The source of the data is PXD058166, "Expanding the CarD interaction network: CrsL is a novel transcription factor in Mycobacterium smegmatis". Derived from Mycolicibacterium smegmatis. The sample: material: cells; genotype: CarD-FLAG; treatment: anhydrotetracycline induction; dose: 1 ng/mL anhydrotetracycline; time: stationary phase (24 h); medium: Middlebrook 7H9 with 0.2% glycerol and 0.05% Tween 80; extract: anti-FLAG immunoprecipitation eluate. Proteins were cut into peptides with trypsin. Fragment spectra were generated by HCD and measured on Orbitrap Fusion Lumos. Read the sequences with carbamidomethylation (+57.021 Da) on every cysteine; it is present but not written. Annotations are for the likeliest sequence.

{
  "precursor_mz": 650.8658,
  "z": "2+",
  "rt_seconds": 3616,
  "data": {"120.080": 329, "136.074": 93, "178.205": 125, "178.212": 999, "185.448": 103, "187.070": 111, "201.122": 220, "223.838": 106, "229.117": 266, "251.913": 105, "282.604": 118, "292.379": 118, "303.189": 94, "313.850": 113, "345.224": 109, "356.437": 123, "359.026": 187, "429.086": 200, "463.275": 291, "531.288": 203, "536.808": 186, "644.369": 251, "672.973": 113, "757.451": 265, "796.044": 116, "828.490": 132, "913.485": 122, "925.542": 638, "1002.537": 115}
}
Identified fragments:
345.224 y3
531.288 y5
644.369 y6
757.451 y7
828.490 y8
925.542 y9
463.275 y9²⁺
536.808 y10²⁺
229.117 b2
201.122 a2
187.070 AD internal
120.080 Imm-F
Proposed sequence: EVFPALLADGLR
Probability: 0.99
Mods: none
Elemental formula: C60H97N15O17
Precursor mass error: -1.3 ppm
Intensity explained: 50%
Protein match: Nucleotidyl transferase (mpg1, I7G505)
Protein's organism: Mycolicibacterium smegmatis
Neutral mass: 1299.717 Da
Order taken from the database: E1-V2, A8-D9, G10-R12